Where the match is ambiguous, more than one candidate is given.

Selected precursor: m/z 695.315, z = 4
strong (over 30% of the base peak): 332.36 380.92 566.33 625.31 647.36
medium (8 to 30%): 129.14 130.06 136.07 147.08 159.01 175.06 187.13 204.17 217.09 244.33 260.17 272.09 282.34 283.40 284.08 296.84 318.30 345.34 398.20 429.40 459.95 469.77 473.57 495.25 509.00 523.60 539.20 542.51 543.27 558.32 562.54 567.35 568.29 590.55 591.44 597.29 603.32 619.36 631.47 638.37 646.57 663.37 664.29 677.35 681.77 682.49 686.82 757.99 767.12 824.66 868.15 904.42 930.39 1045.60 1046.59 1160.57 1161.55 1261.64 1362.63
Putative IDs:
  APTRGT[Phospho]PPWSDGLTTDDSERPQEGK (0.65)
  APT[Phospho]RGTPPWSDGLTTDDSERPQEGK (0.30)
These differ only in where the modification sits.
Organism: Mus musculus
Identified fragments, assuming the first: 129.14 -> y_1-H2O, 147.08 -> y_1, 159.01 -> imm. W, 187.13 -> y_2-NH3, 204.17 -> y_2, 332.36 -> b_7-H3PO4 2+, 380.92 -> b_8-H3PO4 2+, 558.32 -> y_5, 566.33 -> b_6-H3PO4 or b_10 2+, 603.32 -> b_12-H3PO4 2+, 631.47 -> y_11 2+, 647.36 -> b_6-NH3, 663.37 -> b_7-H3PO4, 681.77 -> y_12 2+, 757.99 -> y_14-H2O 2+, 767.12 -> y_14 2+, 824.66 -> y_15 2+, 868.15 -> y_16 2+, 930.39 -> y_8, 1045.60 -> y_9, 1160.57 -> y_10, 1161.55 -> y_10 isotope, 1261.64 -> y_11, 1362.63 -> y_12

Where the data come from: Derived from Mus musculus. The instrument used was Orbitrap Fusion Lumos. MS2 resolution: low (0.5 m/z tolerance).